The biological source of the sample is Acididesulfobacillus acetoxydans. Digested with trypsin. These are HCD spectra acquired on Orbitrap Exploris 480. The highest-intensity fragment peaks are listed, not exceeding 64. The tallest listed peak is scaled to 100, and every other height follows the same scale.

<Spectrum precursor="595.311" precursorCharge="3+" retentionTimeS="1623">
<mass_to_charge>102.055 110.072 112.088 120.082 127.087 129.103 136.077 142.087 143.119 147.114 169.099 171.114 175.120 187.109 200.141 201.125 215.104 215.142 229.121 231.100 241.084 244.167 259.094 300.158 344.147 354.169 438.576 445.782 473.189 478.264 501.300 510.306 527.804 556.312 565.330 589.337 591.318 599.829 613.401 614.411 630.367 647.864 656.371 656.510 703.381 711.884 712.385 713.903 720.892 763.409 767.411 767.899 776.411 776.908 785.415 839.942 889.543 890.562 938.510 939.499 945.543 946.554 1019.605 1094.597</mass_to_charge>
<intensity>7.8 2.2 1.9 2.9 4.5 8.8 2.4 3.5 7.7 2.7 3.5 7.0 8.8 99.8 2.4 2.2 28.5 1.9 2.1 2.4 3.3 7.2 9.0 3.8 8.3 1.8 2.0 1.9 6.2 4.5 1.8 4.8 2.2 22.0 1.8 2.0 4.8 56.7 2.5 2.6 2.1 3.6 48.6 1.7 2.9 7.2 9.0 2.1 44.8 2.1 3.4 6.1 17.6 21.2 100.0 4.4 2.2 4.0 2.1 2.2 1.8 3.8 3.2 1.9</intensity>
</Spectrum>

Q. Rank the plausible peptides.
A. DVEELSGVTSHLWRR 99%

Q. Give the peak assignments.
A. {"785.415": "y13^2", "187.109": "a2", "599.829": "y10^2", "656.371": "y11^2", "720.892": "y12^2", "215.104": "b2", "556.312": "y9^2", "776.908": "y13-NH3^2", "776.411": "y13-H2O^2", "712.385": "y12-NH3^2", "259.094": "internal EE", "175.120": "y1", "344.147": "b3", "102.055": "imm(E)", "711.884": "y12-H2O^2", "473.189": "b4", "591.318": "y10-NH3^2", "478.264": "y7^2", "647.864": "y11-NH3^2", "241.084": "internal EE-H2O", "231.100": "internal EE-CO", "201.125": "internal LS", "110.072": "imm(H)", "527.804": "y8^2", "229.121": "internal VE", "112.088": "imm(R-NH3)", "1094.597": "y9-NH3"}

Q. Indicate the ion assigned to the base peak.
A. The peak at m/z 785.415 belongs to y13^2, i.e. the last 13 residues (EELSGVTSHLWRR), charge 2+.

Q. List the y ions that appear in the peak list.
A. y1, y7, y8, y9, y10, y11, y12 and y13.

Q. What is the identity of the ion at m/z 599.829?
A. The ion observed at m/z 599.829 is y10^2. It represents the last 10 residues (SGVTSHLWRR), charge 2+.